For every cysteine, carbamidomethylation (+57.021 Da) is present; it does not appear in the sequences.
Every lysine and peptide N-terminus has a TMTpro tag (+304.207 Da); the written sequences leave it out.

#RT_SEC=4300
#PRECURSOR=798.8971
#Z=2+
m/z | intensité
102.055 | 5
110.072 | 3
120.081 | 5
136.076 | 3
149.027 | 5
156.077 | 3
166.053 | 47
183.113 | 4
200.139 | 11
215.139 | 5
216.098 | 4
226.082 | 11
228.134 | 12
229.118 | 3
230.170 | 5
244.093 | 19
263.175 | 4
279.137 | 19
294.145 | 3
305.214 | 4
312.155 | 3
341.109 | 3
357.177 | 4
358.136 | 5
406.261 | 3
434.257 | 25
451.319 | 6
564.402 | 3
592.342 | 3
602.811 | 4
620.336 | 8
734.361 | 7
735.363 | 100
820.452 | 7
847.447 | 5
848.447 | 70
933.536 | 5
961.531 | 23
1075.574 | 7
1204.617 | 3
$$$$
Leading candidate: EWDLLNENIM(+15.99) (firm, 99%)
Elemental formula: C64[13C]7H110N14[15N]2O23S | Theoretical neutral mass: 1595.7826 Da | Protein: 26S proteasome non-ATPase regulatory subunit 12 (PSMD12, O00232) | Species: Homo sapiens | Observed mass: 1595.780 Da | Order taken from the database: none
Identified fragments:
102.06,immonium E
166.05,y1
200.14,int. LN-CO
215.14,y2-CH4SO
216.10,int. NE-CO
226.08,int. NE-H2O
228.13,int. LN
229.12,int. DL
244.09,int. NE
279.14,y2
305.21,cleaved tag
357.18,int. LNE
358.14,int. NEN
406.26,a1
434.26,b1
592.34,a2
620.34,b2
735.36,b3
820.45,a4
848.45,b4
933.54,a5
961.53,b5
1075.57,b6
1204.62,b7

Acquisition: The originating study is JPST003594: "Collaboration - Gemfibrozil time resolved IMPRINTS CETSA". This sample is of Homo sapiens origin. The sample: strain: PC3; fraction: 5. Proteins were subjected to digestion with trypsin. Tandem mass spectra were obtained on Q Exactive by means of HCD fragmentation.